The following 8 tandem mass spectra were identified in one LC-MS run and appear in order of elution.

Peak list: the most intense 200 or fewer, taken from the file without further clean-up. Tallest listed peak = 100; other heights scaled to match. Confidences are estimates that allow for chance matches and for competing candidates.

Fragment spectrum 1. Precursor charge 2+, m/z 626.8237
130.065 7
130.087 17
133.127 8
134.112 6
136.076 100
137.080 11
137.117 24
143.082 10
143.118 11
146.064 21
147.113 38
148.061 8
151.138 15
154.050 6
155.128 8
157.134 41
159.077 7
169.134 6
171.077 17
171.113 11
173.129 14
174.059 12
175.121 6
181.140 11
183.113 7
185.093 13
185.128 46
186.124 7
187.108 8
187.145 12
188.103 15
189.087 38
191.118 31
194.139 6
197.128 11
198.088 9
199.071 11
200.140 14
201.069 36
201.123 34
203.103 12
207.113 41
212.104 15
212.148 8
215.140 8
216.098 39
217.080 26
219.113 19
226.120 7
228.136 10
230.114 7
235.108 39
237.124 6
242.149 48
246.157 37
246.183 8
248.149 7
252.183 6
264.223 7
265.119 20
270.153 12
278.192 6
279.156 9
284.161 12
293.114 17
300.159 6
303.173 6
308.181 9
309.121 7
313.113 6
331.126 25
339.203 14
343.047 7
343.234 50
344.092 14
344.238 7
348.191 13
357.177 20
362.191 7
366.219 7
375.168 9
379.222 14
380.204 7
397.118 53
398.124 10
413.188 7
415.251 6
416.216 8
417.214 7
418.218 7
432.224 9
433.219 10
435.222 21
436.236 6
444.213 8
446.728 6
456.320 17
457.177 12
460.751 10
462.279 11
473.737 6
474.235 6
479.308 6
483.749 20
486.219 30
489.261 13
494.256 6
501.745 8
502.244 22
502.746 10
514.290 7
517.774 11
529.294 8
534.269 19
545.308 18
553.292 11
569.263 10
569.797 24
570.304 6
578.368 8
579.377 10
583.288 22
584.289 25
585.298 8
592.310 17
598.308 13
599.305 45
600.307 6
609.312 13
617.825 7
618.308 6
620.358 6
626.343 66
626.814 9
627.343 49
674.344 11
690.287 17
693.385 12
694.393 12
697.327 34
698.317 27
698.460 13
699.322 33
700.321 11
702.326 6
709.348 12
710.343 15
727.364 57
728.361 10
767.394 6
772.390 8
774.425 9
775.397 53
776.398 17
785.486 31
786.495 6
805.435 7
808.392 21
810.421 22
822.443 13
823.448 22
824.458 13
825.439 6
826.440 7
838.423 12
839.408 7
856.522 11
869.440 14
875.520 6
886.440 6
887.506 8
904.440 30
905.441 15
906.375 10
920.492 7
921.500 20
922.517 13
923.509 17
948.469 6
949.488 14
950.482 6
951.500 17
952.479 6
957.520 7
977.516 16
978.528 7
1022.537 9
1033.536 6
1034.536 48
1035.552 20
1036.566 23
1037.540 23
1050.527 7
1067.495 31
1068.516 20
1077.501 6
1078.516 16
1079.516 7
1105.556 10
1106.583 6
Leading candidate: [-17.0265]-QGC[+125.0477]ASK[+114.0429]LPVK
Probability correct: 0.90
Other possibilities: nothing close
Taxon: Homo sapiens
Measured neutral mass: 1251.633 Da
Explained peaks:
- y1-NH3, 130.087
- y1, 147.113
- y2, 246.183
- y3, 343.234
- y3 isotope, 344.238
- b3, 397.118
- b3 isotope, 398.124
- y4, 456.320
- precursor-H2O^2+, 617.825
- precursor-NH3^2+, 618.308
- y5, 698.460
- y6, 785.486
- y6 isotope, 786.495
- y7, 856.522

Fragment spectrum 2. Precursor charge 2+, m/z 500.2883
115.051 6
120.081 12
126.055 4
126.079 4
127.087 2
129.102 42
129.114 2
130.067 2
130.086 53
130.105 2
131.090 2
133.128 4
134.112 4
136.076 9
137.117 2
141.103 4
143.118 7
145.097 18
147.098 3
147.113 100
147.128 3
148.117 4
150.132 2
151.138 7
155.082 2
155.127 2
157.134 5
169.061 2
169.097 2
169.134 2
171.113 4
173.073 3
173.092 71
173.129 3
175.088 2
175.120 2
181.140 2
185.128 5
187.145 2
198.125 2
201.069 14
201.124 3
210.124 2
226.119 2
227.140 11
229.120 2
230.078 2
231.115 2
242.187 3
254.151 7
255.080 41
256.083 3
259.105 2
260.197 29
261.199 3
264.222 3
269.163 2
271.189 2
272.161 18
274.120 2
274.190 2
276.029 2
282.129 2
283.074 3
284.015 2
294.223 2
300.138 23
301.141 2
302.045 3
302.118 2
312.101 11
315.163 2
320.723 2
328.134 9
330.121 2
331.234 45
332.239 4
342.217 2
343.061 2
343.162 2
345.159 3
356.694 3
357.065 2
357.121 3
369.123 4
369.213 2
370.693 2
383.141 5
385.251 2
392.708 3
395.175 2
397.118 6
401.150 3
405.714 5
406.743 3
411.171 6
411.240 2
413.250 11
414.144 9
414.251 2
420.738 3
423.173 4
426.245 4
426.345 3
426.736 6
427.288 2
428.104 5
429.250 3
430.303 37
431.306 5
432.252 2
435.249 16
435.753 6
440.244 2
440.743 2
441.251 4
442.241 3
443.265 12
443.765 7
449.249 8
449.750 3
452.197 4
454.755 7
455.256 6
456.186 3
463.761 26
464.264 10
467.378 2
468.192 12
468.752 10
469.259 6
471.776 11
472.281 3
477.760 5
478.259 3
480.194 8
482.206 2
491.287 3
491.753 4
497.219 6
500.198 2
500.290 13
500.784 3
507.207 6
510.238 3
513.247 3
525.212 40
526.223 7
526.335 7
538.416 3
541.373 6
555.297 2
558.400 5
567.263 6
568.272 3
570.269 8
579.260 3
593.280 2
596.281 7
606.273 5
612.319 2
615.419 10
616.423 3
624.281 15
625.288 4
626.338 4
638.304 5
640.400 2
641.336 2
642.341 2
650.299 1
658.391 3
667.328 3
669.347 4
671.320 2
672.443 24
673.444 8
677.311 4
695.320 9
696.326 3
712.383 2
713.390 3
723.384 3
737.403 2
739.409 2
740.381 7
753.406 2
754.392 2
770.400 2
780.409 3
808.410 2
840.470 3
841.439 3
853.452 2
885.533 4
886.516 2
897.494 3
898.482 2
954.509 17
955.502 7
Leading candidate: C[+125.0477]VK[+114.0429]VAIK
Probability correct: 0.90
Other possibilities: nothing close
Taxon: Homo sapiens
Measured neutral mass: 998.562 Da
Explained peaks:
- y1-H2O, 129.102
- y1-NH3, 130.086
- y1-NH3 isotope, 131.090
- y1, 147.113
- y1 isotope, 148.117
- a1, 201.069
- y2-H2O, 242.187
- y2, 260.197
- y2 isotope, 261.199
- a2, 300.138
- a2 isotope, 301.141
- b2, 328.134
- y3, 331.234
- y3 isotope, 332.239
- b5^2+, 370.693
- internal K[+114.0429]VA, 413.250
- internal K[+114.0429]VA isotope, 414.251
- y4, 430.303
- y4 isotope, 431.306
- precursor-H2O^2+, 491.287
- precursor^2+, 500.290
- internal K[+114.0429]VAI, 526.335
- b3, 570.269
- b4, 669.347
- y5, 672.443
- y5 isotope, 673.444
- a5, 712.383
- b5, 740.381
- b6, 853.452

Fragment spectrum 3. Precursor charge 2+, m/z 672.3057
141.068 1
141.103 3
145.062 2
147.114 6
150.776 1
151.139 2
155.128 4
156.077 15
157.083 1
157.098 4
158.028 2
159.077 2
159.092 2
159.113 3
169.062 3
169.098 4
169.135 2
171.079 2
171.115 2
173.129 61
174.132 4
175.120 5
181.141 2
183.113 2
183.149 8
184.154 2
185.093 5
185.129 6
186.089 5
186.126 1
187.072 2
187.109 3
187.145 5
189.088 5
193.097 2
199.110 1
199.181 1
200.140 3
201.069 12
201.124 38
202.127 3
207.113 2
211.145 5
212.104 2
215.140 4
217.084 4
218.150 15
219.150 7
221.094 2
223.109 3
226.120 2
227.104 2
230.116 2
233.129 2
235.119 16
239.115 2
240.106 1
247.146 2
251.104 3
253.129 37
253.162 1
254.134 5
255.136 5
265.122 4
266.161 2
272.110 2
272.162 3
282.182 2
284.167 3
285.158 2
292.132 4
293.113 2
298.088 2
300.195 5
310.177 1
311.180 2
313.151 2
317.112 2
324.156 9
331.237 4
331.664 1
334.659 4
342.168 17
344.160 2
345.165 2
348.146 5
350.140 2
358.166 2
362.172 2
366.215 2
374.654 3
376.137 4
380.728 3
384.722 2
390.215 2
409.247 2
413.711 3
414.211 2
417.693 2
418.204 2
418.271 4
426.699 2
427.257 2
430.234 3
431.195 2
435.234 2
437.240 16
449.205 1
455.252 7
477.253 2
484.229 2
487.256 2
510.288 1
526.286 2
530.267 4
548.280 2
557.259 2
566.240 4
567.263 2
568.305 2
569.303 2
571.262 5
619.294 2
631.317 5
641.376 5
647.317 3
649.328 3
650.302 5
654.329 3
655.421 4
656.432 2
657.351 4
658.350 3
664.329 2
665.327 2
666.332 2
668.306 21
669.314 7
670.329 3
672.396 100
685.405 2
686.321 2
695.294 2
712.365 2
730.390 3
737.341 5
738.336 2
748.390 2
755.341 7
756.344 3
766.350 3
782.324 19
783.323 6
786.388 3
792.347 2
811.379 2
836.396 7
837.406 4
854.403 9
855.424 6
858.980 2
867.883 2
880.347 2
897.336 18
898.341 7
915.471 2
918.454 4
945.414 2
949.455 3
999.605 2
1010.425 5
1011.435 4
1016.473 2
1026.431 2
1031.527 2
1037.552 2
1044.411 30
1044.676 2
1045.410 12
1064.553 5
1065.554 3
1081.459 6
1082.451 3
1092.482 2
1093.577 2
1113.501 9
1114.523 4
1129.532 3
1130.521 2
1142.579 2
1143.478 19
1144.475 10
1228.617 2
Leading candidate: SIVFDSEYC[+125.0477]R
Probability correct: 0.90
Other possibilities: nothing close
Taxon: Homo sapiens
Measured neutral mass: 1342.597 Da
Explained peaks:
- a2, 173.129
- a2 isotope, 174.132
- y1, 175.120
- b2-H2O, 183.113
- b2, 201.124
- b2 isotope, 202.127
- b3-H2O, 282.182
- b3, 300.195
- internal VFD, 362.172
- internal VFDS, 449.205
- y3, 566.240
- b6-H2O, 631.317
- b6, 649.328
- y4, 695.294
- y5, 782.324
- y5 isotope, 783.323
- y6, 897.336
- y6 isotope, 898.341
- y7, 1044.411
- y7 isotope, 1045.410
- y8, 1143.478
- y8 isotope, 1144.475

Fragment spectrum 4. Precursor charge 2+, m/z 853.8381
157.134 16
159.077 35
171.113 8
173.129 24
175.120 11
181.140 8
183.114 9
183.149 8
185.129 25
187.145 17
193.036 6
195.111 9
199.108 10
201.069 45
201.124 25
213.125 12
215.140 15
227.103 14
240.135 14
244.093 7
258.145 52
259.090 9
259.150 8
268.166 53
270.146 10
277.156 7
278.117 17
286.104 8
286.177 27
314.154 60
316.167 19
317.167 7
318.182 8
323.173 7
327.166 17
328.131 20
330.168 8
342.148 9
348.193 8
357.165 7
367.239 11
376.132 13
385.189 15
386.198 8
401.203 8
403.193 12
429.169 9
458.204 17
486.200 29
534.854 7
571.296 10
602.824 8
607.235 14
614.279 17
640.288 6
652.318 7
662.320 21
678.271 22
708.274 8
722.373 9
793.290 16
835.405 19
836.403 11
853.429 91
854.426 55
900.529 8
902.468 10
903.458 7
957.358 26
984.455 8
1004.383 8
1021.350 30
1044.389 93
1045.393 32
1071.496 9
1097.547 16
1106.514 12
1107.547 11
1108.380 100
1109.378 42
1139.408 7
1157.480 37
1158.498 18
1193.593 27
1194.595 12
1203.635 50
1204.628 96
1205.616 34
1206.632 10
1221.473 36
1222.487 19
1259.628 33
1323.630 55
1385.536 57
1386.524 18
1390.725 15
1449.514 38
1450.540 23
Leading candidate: TGVC[+125.0477]ISC[+125.0477]DAGM[+15.9949]C[+125.0477]R
Probability correct: 0.90
Other possibilities: nothing close
Taxon: Homo sapiens
Measured neutral mass: 1705.662 Da
Explained peaks:
- b2, 159.077
- y1, 175.120
- b3-H2O, 240.135
- internal DAG, 244.093
- b3, 258.145
- b3 isotope, 259.150
- a4, 458.204
- b4, 486.200
- y4, 607.235
- y5, 678.271
- y6, 793.290
- y7-CH4SO, 957.358
- y7, 1021.350
- y8-CH4SO, 1044.389
- y8-CH4SO isotope, 1045.393
- y8, 1108.380
- y8 isotope, 1109.378
- b10, 1157.480
- y9, 1221.473
- y10-CH4SO, 1385.536
- y10, 1449.514

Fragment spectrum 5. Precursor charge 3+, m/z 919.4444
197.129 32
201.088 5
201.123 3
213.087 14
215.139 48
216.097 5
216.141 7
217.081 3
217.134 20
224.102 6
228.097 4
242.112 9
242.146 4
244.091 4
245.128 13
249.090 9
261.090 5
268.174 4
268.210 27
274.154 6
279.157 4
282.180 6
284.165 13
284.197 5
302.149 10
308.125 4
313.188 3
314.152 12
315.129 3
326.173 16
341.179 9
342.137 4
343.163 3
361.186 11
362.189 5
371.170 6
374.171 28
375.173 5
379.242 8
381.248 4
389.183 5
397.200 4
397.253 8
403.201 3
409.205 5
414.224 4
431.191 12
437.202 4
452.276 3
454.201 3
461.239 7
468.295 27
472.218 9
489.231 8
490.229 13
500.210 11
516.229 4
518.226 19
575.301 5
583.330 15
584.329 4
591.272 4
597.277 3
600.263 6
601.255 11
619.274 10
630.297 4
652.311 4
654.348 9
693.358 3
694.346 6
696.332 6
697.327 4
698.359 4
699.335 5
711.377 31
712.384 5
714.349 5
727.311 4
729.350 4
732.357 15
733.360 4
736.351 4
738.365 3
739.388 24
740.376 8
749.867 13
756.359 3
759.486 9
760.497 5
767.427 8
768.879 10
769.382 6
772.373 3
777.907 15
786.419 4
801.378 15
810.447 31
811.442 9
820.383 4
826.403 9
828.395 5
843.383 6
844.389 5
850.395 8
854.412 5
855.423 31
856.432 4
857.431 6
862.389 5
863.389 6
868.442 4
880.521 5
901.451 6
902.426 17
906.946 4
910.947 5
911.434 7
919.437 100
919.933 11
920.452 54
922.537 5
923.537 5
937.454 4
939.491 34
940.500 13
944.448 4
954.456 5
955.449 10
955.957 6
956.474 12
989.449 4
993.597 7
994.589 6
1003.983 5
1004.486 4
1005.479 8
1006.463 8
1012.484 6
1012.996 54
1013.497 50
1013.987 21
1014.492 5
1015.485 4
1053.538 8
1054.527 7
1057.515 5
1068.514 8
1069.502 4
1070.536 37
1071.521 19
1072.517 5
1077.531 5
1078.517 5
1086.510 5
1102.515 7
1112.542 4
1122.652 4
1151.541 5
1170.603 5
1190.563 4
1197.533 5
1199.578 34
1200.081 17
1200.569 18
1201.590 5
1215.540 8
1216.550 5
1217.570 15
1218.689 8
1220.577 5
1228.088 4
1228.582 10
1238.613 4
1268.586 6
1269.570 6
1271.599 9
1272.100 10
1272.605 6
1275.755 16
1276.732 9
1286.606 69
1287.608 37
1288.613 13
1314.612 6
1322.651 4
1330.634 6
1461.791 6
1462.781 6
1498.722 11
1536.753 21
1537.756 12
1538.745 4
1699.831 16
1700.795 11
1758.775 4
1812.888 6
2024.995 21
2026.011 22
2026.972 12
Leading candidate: ITSGPFEPDLYKSEM[+15.9949]EVQDAELK[+114.0429]
Probability correct: 0.90
Other possibilities: nothing close
Share of listed intensity explained: 33%
Bonds covered: 8 of 22
Taxon: Homo sapiens
Measured neutral mass: 2755.311 Da
Explained peaks:
- b2-H2O, 197.129
- b2, 215.139
- b2 isotope, 216.141
- internal SGP, 242.112
- y4-NH3^2+, 279.157
- b3-H2O, 284.165
- internal GPF, 302.149
- internal QDA, 315.129
- internal PDL, 326.173
- b4-H2O, 341.179
- internal VQD, 343.163
- internal PFE, 374.171
- internal PFE isotope, 375.173
- internal SGPF, 389.183
- y6^2+, 409.205
- y10-H2O^2+, 652.311
- internal PFEPDL, 699.335
- b7-H2O, 714.349
- b7, 732.357
- b7 isotope, 733.360
- y12^2+, 768.879
- y12^2+ isotope, 769.382
- y13^2+, 850.395
- y14^2+, 906.946
- precursor^3+, 919.437
- b9, 944.448
- y15-H2O^2+, 955.449
- y15-H2O^2+ isotope, 955.957
- y16-H2O^2+, 1003.983
- y16-H2O^2+ isotope, 1004.486
- y16^2+, 1012.996
- y16^2+ isotope, 1013.497
- b10, 1057.515
- y17-H2O^2+, 1068.514
- y19-H2O^2+, 1190.563
- y19^2+, 1199.578
- y19^2+ isotope, 1200.081
- b11, 1220.577
- y20^2+, 1228.088
- y20^2+ isotope, 1228.582
- y21^2+, 1271.599
- y21^2+ isotope, 1272.100
- y21^2+ 2nd isotope, 1272.605
- y12, 1536.753
- y12 isotope, 1537.756
- y14, 1812.888
- y16, 2024.995
- y16 isotope, 2026.011

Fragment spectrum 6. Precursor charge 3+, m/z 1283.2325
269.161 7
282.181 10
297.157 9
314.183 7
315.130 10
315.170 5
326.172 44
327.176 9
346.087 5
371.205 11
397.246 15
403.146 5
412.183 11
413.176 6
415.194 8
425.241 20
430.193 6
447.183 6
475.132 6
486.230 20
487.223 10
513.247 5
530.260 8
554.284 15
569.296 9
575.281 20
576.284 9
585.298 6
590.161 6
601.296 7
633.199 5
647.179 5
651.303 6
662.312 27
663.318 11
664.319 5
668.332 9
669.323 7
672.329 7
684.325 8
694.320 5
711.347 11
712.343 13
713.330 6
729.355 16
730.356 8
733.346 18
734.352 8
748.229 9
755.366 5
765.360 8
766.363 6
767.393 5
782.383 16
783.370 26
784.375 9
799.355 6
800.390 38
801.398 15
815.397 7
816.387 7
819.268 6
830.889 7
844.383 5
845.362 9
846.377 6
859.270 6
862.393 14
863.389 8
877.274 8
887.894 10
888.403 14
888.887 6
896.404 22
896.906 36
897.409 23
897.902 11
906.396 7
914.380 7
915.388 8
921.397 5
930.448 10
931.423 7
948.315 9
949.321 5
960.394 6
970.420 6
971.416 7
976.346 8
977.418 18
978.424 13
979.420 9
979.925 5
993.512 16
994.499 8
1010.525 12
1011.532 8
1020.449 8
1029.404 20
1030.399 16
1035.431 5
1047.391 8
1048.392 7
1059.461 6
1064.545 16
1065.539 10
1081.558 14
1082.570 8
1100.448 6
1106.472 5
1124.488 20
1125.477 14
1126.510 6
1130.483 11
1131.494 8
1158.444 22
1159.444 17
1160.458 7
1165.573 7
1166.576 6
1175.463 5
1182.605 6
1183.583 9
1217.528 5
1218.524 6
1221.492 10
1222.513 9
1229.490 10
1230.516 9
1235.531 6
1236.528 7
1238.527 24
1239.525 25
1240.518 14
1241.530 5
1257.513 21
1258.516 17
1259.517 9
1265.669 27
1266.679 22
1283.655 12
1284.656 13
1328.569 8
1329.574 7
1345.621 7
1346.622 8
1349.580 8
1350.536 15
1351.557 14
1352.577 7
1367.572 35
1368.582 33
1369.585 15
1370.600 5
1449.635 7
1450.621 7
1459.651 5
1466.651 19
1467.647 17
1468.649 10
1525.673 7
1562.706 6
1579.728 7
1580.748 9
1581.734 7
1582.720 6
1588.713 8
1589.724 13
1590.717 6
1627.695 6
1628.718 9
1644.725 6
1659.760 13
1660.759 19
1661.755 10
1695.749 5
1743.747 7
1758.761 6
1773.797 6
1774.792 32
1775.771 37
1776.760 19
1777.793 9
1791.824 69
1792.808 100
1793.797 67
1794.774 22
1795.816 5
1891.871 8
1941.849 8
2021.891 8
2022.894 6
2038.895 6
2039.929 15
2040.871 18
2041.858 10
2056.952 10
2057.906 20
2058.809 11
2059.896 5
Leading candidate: QSVDGK[+114.0429]APLATGEDDDDEVPDLVENFDEASKNEAN
Probability correct: 0.90
Other possibilities: nothing close
Share of listed intensity explained: 51%
Bonds covered: 21 of 34
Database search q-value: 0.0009
Taxon: Homo sapiens
Measured neutral mass: 3846.676 Da
Explained peaks:
- internal APL, 282.181
- b3-H2O, 297.157
- internal K[+114.0429]A, 314.183
- y3-H2O, 315.130
- b3, 315.170
- internal EVP, 326.172
- internal EVP isotope, 327.176
- internal DDD, 346.087
- internal GK[+114.0429]A, 371.205
- internal TGED, 403.146
- b4-H2O, 412.183
- internal DGK[+114.0429], 415.194
- internal VPDL, 425.241
- b4, 430.193
- y4, 447.183
- internal EDDD, 475.132
- internal DGK[+114.0429]A, 486.230
- b5, 487.223
- internal PDLVE, 554.284
- internal PLATGE, 569.296
- y5, 575.281
- y5 isotope, 576.284
- y6, 662.312
- y6 isotope, 663.318
- y6 2nd isotope, 664.319
- b6-H2O, 711.347
- b6, 729.355
- b6 isotope, 730.356
- y7, 733.346
- y7 isotope, 734.352
- b7-H2O, 782.383
- b7-NH3, 783.370
- b7-NH3 isotope, 784.375
- b7, 800.390
- b7 isotope, 801.398
- y8-H2O, 844.383
- y8-NH3, 845.362
- y8, 862.393
- y8 isotope, 863.389
- y16-NH3^2+, 887.894
- y16-NH3^2+ isotope, 888.403
- y16^2+, 896.404
- y16^2+ isotope, 896.906
- y16^2+ 2nd isotope, 897.409
- y16^2+ 3rd isotope, 897.902
- b17-NH3^2+, 906.396
- y9-NH3, 960.394
- b18-H2O^2+, 970.420
- y9, 977.418
- y9 isotope, 978.424
- y9 2nd isotope, 979.420
- b9-NH3, 993.512
- b9, 1010.525
- b9 isotope, 1011.532
- b19-NH3^2+, 1020.449
- y19-NH3^2+, 1059.461
- b10-NH3, 1064.545
- b10-NH3 isotope, 1065.539
- b10, 1081.558
- b10 isotope, 1082.570
- y10-H2O, 1106.472
- y10, 1124.488
- y20^2+, 1125.477
- b11-NH3, 1165.573
- b11-NH3 isotope, 1166.576
- b11, 1182.605
- y11-NH3, 1221.492
- y11, 1238.527
- y11 isotope, 1239.525
- y11 2nd isotope, 1240.518
- y11 3rd isotope, 1241.530
- y12-H2O, 1349.580
- y12-NH3, 1350.536
- y12, 1367.572
- y12 isotope, 1368.582
- y12 2nd isotope, 1369.585
- y12 3rd isotope, 1370.600
- y13-NH3, 1449.635
- y13, 1466.651
- y13 isotope, 1467.647
- y13 2nd isotope, 1468.649
- y14-NH3, 1562.706
- y14, 1579.728
- b30-NH3^2+, 1628.718
- b16-H2O, 1695.749
- y32-NH3^2+, 1758.761
- y16-H2O, 1773.797
- y16-NH3, 1774.792
- y16, 1791.824
- b19-H2O, 2038.895

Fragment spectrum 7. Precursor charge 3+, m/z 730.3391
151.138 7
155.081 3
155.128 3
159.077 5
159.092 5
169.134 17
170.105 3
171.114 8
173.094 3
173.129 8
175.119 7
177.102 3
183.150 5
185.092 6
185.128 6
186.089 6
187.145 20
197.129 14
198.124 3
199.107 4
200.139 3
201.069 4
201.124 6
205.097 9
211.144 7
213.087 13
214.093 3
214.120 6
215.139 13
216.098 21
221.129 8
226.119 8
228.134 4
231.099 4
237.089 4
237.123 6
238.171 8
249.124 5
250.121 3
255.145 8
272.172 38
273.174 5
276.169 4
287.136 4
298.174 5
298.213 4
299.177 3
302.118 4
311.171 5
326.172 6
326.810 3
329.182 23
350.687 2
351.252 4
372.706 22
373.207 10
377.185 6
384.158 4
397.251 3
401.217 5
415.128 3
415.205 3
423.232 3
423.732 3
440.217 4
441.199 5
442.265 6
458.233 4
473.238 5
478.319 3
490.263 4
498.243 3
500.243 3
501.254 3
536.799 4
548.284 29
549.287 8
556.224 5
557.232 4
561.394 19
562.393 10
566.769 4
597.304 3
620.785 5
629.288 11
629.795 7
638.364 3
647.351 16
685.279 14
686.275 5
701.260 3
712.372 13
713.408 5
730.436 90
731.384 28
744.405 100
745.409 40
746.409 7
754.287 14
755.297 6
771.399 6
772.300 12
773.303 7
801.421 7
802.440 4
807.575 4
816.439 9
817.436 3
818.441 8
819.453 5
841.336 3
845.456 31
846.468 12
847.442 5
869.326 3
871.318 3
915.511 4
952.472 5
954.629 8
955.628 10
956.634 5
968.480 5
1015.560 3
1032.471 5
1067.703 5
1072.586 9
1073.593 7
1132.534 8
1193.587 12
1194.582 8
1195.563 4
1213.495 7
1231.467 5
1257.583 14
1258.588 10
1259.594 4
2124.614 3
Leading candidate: TGQGC[+125.0477]EWTEGGITPVFEPR
Probability correct: 0.90
Other possibilities: nothing close
Taxon: Homo sapiens
Measured neutral mass: 2187.995 Da
Explained peaks:
- b2, 159.077
- Imm-W, 159.092
- y1, 175.119
- internal GGI, 228.134
- y2-NH3, 255.145
- y2, 272.172
- y2 isotope, 273.174
- b3, 287.136
- internal TPV, 298.174
- internal GGIT, 329.182
- y6^2+, 372.706
- y6^2+ isotope, 373.207
- y3, 401.217
- internal GC[+125.0477]E, 415.128
- y7^2+, 423.232
- y7^2+ isotope, 423.732
- internal PVFE, 473.238
- y10^2+, 536.799
- y4, 548.284
- y4 isotope, 549.287
- y5, 647.351
- b6, 701.260
- y6, 744.405
- y6 isotope, 745.409
- y6 2nd isotope, 746.409
- y7, 845.456
- b7-H2O, 869.326
- y9, 1015.560
- y10, 1072.586
- y10 isotope, 1073.593
- b11, 1231.467

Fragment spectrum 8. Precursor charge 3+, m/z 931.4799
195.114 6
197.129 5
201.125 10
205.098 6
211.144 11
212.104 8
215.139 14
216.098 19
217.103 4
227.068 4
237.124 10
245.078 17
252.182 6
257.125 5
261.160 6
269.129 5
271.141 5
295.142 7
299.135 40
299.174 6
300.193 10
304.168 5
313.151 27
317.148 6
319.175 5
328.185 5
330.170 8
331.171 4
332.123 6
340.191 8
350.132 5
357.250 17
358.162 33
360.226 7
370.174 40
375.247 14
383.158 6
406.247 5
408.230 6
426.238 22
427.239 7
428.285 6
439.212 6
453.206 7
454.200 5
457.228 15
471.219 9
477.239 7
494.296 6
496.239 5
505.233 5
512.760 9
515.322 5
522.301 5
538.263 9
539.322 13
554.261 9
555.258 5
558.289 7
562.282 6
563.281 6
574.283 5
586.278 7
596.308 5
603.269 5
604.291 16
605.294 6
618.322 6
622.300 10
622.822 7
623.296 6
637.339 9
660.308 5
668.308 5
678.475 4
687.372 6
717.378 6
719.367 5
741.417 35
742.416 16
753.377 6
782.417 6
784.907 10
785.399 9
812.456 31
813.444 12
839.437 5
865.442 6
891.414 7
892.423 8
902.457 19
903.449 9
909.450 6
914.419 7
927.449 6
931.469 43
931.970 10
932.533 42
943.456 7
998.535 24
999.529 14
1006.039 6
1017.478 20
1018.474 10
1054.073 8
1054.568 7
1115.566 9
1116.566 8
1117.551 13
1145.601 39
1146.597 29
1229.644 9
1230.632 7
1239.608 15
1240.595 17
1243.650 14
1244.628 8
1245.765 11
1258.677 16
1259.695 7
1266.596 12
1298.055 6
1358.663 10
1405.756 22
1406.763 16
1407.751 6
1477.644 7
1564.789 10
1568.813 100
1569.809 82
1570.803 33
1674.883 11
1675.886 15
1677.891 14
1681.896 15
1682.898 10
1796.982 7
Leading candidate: [+42.0106]-AANATTNPSQLLPLELVDK[+114.0429]C[+125.0477]IGSR
Probability correct: 0.90
Other possibilities: nothing close
Taxon: Homo sapiens
Measured neutral mass: 2791.418 Da
Explained peaks:
- internal ANA, 257.125
- a3, 271.141
- internal TNP-H2O, 295.142
- b3, 299.135
- internal TNP, 313.151
- internal TTN, 317.148
- y3, 319.175
- internal LVD, 328.185
- b4, 370.174
- internal PSQL, 426.238
- internal PSQL isotope, 427.239
- b5-H2O, 453.206
- b5-NH3, 454.200
- internal ELVD, 457.228
- b5, 471.219
- internal PSQLL, 539.322
- b6-H2O, 554.261
- y5, 660.308
- b7-H2O, 668.308
- y12^2+, 784.907
- y6, 902.457
- y7, 1017.478
- y7 isotope, 1018.474
- y17^2+, 1054.073
- y17^2+ isotope, 1054.568
- y9, 1229.644
- y10, 1358.663
- y12, 1568.813
- y12 isotope, 1569.809
- y12 2nd isotope, 1570.803
- y13, 1681.896
- y13 isotope, 1682.898

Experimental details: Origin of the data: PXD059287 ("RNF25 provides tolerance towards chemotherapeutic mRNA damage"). The sample was taken from Homo sapiens. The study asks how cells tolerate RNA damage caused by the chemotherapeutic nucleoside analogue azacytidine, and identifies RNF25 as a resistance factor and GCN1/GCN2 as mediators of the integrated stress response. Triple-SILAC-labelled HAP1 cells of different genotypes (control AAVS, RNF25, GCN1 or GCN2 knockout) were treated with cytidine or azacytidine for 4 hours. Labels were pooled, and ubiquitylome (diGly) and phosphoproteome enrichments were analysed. Peptides were generated by digestion with trypsin. Tandem mass spectra were obtained on Q Exactive Plus by means of HCD fragmentation.